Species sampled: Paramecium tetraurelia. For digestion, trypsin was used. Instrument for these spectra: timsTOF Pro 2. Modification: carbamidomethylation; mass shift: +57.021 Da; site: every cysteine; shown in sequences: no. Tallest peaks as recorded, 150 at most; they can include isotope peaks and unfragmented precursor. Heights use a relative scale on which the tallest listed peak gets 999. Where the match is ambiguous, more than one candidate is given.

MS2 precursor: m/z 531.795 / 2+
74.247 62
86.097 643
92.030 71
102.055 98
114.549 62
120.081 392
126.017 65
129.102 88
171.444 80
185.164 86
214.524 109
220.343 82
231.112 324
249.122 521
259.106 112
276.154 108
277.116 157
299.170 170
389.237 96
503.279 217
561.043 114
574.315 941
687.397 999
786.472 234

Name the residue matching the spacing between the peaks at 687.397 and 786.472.
Difference 99.075, in line with valine (V) (residue mass 99.068).

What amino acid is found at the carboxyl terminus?
K, that is, lysine.

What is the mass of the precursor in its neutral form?
1061.575 Da; that is (m/z − 1.00728) times 2.

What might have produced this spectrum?
- EFVLANLEK 99%

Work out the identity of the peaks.
86.10 = L/I immonium, 102.06 = a1, 120.08 = F immonium, 129.10 = y1-H2O, 249.12 = a2, 259.11 = b2-H2O, 276.15 = y2, 277.12 = b2, 299.17 = internal LAN, 389.24 = y3, 503.28 = y4, 574.32 = y5, 687.40 = y6, 786.47 = y7